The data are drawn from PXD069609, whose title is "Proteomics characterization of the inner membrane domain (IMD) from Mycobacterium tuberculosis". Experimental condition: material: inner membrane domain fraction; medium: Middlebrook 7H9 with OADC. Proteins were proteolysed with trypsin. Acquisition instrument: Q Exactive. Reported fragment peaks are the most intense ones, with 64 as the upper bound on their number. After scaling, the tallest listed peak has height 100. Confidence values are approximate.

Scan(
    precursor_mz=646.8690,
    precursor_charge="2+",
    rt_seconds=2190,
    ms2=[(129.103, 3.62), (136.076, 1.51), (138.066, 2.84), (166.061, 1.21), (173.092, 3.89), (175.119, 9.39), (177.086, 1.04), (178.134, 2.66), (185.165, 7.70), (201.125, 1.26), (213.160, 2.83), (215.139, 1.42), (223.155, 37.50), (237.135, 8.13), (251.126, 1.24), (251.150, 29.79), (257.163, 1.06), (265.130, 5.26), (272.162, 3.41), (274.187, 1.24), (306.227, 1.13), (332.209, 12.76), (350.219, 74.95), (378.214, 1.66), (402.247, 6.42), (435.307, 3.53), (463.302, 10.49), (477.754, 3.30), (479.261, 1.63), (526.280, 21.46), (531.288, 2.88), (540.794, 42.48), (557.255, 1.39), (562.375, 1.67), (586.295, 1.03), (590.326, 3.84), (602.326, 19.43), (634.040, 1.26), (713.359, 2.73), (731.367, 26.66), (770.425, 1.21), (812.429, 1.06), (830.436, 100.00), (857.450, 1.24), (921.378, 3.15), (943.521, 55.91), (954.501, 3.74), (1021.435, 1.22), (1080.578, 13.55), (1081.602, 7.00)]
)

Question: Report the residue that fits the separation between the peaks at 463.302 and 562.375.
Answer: Between the peaks lies a gap of 99.073, matching valine (V), for which the residue mass is 99.068.

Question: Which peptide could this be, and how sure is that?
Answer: IVHIVEAEQVR (prob. 0.99)

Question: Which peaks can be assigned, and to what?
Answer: y7 830.436; b3 350.219; y8 943.521; y9²⁺ 540.794; int HI-CO 223.155; int HI 251.150; y6 731.367; y5 602.326; y9 1080.578; b3-H2O 332.209; b4 463.302; y1 175.119; int VH 237.135; a2 185.165; y3 402.247; y10²⁺ 590.326; a4 435.307; y4 531.288; b2 213.160; y6-H2O 713.359; b5 562.375; int HIVE 479.261; y2 274.187; y2-NH3 257.163; y7-H2O 812.429

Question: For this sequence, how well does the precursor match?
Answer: Theory gives m/z 646.8697; the error is then -1.1 ppm.

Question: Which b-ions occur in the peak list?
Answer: b2, b3, b4 and b5.